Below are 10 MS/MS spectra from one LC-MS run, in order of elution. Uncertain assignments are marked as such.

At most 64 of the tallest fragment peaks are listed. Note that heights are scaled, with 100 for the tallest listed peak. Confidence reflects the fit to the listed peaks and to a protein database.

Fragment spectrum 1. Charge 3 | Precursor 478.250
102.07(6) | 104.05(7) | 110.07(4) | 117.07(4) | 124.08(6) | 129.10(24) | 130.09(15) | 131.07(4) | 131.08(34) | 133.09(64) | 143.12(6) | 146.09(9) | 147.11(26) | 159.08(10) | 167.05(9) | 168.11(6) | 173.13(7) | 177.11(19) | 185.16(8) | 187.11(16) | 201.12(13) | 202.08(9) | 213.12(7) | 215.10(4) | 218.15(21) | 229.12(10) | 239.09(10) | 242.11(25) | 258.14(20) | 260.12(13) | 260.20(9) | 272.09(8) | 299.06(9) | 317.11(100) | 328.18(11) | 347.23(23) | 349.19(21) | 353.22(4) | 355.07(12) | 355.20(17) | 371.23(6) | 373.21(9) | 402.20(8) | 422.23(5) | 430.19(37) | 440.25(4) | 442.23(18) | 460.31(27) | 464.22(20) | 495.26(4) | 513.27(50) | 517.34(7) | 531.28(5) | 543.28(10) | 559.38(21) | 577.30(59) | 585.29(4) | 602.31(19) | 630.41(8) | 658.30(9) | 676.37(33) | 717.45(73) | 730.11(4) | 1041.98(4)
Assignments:
147.11	y1+ +K
218.15	y2+ +A
349.19	y3+ +M
464.22	y4+ +D
577.30	y5+ +L
676.37	y6+ +V
202.08	b2+ +[Carbamidomethyl]-SG
317.11	b3+ +D
430.19	b4+ +L
543.28	b5+ +I
658.30	b6+ +D
129.10	y1-H2O+
130.09	y1-NH3+
201.12	y2-NH3+
117.07	a1+
402.20	a4+
328.18	internal-IDV
104.05	M immonium
Assignment: [Carbamidomethyl]-SGDLIDVVLDMAK
Certainty: more likely than not
Observed mass: 1431.728 Da

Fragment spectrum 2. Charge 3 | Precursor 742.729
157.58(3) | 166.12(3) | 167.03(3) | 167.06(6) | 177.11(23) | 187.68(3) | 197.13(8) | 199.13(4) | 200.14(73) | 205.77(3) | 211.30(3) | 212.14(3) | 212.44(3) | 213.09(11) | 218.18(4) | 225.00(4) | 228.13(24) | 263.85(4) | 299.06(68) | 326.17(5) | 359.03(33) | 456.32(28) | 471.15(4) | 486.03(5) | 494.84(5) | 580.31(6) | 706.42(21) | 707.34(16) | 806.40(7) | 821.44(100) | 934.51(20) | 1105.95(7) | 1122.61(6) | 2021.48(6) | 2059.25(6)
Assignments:
456.32	y4+
706.42	y6+ +SY
821.44	y7+ +N[Deamidated]
934.51	y8+ +L
1122.61	y10+ +ST
228.13	b2+ +NL
200.14	a2+
197.13	internal-PV
213.09	internal-PD
326.17	internal-LPD
707.34	internal-PDLSFF
Assignment: NLPDLSFFVASTLN[Deamidated]SYPVLK
Certainty: highly likely
Matched intensity: 59% | Bonds covered: 6 of 19 | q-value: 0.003 | Observed mass: 2225.165 Da | Order taken from the database: N1-L2, P3-A10, S11-T12, S15-Y16, P17-K20

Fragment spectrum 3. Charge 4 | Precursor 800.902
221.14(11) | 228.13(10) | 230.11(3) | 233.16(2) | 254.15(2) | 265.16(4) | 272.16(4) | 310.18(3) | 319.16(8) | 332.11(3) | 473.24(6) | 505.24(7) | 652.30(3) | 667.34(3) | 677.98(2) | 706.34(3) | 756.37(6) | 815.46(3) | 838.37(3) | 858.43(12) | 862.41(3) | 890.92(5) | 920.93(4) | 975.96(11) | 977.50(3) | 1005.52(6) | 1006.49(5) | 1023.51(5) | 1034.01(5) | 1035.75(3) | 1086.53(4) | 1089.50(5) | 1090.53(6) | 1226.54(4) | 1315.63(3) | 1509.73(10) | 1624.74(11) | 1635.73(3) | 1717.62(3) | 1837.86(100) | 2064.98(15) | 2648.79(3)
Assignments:
319.16	y2+ +D[Carbamidomethyl]K
505.24	y3+ +W
652.30	y4+ +F
838.37	y6+ +DA
1226.54	y9+ +HNH
1509.73	y12+ +GLL
1624.74	y13+ +D
862.41	y14++ +V
890.92	y15++ +G
1837.86	y16+ +G
975.96	y17++ +L
2064.98	y18+ +N
272.16	b3+ +VAT
1023.51	b10+
254.15	b3-H2O+
858.43	b9-H2O+
1005.52	b10-H2O+
228.13	internal-LN
Assignment: VATLTDFGAFLNLGGVDGLLHNHDAFWD[Carbamidomethyl]K
Certainty: about even
Could also be: VATLTDFGAFLNLGGVDGLLHNHDAFWDK[Carbamidomethyl], less likely
Observed mass: 3199.579 Da

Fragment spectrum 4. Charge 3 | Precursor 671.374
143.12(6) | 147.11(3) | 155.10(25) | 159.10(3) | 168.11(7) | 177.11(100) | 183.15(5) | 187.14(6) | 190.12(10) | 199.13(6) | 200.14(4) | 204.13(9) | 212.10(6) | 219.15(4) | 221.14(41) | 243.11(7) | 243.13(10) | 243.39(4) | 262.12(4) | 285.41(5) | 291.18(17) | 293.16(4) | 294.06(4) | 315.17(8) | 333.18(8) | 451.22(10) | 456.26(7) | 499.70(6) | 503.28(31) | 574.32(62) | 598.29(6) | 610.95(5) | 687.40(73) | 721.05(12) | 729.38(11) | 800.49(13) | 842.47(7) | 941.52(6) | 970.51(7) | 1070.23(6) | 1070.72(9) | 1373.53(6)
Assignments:
147.11	y1+ +K
503.28	y4+ +GLE[Carbamidomethyl]
574.32	y5+ +A
687.40	y6+ +I
800.49	y7+ +I
729.38	b6+
842.47	b7+ +I
315.17	y2-H2O+
456.26	y8-NH3++
451.22	b4-H2O+
598.29	b5-H2O+
243.11	internal-NQ
243.13	internal-LE
Assignment: EPLEFIIGANQIIAGLE[Carbamidomethyl]K
Certainty: about even
Could also be: EPLEFIIGANQIIAGLEK[Carbamidomethyl], less likely
Observed mass: 2011.100 Da

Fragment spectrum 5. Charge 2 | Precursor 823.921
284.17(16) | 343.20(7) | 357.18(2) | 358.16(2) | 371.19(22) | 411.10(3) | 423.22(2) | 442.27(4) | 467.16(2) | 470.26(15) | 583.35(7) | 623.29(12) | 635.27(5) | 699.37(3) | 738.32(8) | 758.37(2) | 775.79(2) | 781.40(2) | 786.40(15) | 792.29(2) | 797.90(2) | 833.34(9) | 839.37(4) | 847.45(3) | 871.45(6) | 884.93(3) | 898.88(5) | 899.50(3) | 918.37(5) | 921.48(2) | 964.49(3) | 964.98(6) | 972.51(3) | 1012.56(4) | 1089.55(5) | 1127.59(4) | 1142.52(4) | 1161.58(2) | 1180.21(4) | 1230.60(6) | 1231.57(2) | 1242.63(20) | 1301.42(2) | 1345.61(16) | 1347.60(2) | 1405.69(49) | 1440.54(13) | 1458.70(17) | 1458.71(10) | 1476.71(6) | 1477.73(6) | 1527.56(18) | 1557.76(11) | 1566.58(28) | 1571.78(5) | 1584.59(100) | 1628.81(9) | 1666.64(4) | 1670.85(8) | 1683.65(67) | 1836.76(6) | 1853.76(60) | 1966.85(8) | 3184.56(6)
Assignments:
423.22	y3+ +FEK
699.37	y5+ +YL
786.40	y6+ +S
899.50	y7+ +L
1012.56	y8+ +L
1127.59	y9+ +D
1242.63	y10+ +D
1405.69	y11+ +Y
1476.71	y12+ +A
635.27	b5+
1458.71	y12-H2O+
Assignment: [Carbamidomethyl]-LAYDDLLSYLFEK
Certainty: highly likely
Matched intensity: 17% | Bonds covered: 9 of 12 | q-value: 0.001 | Observed mass: 1645.827 Da | Order taken from the database: Y9-L10, F11-K13

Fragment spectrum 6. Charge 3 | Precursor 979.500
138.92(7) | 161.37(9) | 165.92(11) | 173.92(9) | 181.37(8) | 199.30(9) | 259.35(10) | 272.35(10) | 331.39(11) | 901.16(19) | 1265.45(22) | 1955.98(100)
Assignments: none made
Assignment: unidentified
Observed mass: 2935.478 Da

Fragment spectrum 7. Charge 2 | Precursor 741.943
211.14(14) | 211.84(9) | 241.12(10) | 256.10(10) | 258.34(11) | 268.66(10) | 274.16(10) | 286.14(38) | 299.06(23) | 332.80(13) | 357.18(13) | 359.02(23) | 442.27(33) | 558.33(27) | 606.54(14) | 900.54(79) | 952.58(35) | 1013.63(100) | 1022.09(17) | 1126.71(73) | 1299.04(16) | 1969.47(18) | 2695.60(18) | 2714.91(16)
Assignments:
900.54	y8+
1013.63	y9+ +L
1126.71	y10+ +L
286.14	b3+ +GDL
357.18	b4+ +A
442.27	y8-NH3++
Assignment: GDLALLE[Methyl]EIVVGLK
Certainty: less likely
Could also be: GDLALLEE[Methyl]IVVGLK, less likely
Observed mass: 1481.871 Da

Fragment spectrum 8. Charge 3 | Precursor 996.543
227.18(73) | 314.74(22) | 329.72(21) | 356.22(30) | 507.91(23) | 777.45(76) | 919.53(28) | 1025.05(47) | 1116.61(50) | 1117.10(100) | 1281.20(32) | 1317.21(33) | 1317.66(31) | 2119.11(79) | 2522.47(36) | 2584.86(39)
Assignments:
777.45	y7+
2119.11	y19+
1116.61	y20++ +L
1281.20	y23++ +SEL
227.18	b2+ +IL
356.22	b3+ +E
Assignment: ILEASELLAVAIQHEIDHLN[Deamidated]GVLFVDK
Certainty: about even
Observed mass: 2986.607 Da

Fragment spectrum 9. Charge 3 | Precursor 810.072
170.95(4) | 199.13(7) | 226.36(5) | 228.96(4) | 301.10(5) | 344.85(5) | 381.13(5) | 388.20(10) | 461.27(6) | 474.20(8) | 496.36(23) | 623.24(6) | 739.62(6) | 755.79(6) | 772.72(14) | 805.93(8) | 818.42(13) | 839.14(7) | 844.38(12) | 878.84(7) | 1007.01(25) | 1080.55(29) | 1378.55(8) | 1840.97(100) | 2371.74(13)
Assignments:
461.27	y4+
818.42	y7+ +LED
1840.97	y16+
1007.01	y18++ +GD
1080.55	y19++ +F
474.20	internal-PGFGD
Assignment: GGPGFGDPIERDLN[Deamidated]AILEDLNSK
Certainty: about even
Observed mass: 2427.194 Da

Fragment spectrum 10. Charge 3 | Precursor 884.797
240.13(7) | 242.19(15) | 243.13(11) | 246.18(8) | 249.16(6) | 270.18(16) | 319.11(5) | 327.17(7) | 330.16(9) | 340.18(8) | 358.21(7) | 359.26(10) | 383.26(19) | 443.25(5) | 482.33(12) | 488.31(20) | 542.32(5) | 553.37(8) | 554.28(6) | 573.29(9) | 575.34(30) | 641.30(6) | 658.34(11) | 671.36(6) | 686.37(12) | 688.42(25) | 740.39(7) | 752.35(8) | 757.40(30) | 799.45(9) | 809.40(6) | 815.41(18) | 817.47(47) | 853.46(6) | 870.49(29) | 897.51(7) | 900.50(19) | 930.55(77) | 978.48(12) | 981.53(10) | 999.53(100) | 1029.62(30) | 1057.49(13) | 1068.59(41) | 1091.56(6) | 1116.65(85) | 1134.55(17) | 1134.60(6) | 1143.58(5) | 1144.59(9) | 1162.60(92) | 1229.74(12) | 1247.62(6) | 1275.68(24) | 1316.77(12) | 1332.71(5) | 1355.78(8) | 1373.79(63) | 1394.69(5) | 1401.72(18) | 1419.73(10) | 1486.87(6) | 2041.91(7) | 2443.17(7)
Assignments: none made
Assignment: no reliable match
Observed mass: 2651.369 Da

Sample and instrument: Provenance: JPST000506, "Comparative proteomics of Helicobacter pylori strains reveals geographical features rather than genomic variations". The sample: organism: Helicobacter pylori. The protease here was trypsin.